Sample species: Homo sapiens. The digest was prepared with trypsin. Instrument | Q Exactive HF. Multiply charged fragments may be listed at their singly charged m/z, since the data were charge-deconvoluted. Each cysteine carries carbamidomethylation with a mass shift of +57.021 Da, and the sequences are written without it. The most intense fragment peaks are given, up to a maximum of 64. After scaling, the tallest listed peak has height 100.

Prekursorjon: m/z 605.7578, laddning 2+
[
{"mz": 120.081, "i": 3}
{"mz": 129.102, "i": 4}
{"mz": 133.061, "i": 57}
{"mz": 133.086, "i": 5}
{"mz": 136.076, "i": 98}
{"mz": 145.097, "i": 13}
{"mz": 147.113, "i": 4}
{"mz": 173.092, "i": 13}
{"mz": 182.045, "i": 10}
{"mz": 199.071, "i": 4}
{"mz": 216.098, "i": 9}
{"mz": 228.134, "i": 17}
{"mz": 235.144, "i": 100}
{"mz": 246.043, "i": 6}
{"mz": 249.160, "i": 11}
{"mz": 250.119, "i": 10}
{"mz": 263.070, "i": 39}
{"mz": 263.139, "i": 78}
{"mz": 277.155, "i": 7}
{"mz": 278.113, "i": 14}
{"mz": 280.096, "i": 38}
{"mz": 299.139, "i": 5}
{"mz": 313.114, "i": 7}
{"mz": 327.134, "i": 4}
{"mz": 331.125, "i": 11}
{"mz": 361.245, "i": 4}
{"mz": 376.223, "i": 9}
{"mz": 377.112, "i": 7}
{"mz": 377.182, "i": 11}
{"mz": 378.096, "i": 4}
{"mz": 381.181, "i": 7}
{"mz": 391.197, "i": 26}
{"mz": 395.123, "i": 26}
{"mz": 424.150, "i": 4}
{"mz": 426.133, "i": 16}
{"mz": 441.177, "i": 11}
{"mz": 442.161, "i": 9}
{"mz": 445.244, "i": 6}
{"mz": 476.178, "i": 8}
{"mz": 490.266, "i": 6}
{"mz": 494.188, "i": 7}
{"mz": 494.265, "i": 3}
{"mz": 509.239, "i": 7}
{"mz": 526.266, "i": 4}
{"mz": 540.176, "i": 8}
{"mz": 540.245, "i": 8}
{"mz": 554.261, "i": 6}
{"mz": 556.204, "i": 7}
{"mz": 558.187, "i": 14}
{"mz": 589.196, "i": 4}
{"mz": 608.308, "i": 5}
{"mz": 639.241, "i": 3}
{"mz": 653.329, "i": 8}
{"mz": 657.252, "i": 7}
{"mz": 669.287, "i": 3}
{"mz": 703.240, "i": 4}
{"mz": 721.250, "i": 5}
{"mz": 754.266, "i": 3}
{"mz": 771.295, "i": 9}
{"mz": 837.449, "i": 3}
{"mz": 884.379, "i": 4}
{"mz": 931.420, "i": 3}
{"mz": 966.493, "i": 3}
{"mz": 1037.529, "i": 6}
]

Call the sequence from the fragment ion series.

The precursor appears at m/z 605.7578 with charge 2+; its neutral mass is 1209.501 Da.

The y ions, taken from the C-terminus, build up from water plus a proton (19.018):
y1 133.061: +114.043 = N
y2 280.096: +147.035 = M(+15.99)
y3 395.123: +115.027 = D
y4 558.187: +163.064 = Y
y5 721.250: +163.063 = Y
Going from the last y ion to the whole peptide (MH+): 489.26 = an unresolved gap

We read the b series from the N-terminus, starting from a proton (1.007):
b2 263.139: +262.132 = a gap that fits V + Y (order open)
b3 376.223: +113.084 = L/I
b4 490.266: +114.043 = N
b5 653.329: +163.063 = Y
b7 931.420: +278.091 = a gap that fits D + Y, or F + M, or M + M(+15.99) (order open)
Last b ion to whole peptide (MH+, less water): 261.08 = a gap that fits C(+57.02) + T, or M(+15.99) + N (order open)

The steps fix (262.132 Da)LNYYDM(+15.99)N, where a mass stands for residues that they leave open. I and L are not distinguished.

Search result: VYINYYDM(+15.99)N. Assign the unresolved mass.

VY accounts for the 262.132 gap (calc. 262.132).
The whole peptide comes to 1209.501 Da, against 1209.501 measured.

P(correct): 0.99
Assignments: y1 (133.061), Imm-Y (136.076), y2-CH4SO (216.098), internal IN (228.134), a2 (235.144), internal YI-CO (249.160), internal NY-CO (250.119), y2-NH3 (263.070), b2 (263.139), internal YI (277.155), internal NY (278.113), y2 (280.096), internal YY-CO (299.139), internal YY (327.134), y3-CH4SO (331.125), b3 (376.223), y3-H2O (377.112), y3-NH3 (378.096), internal YIN (391.197), y3 (395.123), internal YDM(+15.99) (426.133), internal NYY (441.177), internal YYD (442.161), b4 (490.266), y4-CH4SO (494.188), y4-H2O (540.176), internal YINY (554.261), internal NYYD (556.204), y4 (558.187), internal YYDM(+15.99) (589.196), b5 (653.329), y5-CH4SO (657.252), y5-H2O (703.240), y5 (721.250), y6-CH4SO (771.295), y7-CH4SO (884.379), b7 (931.420)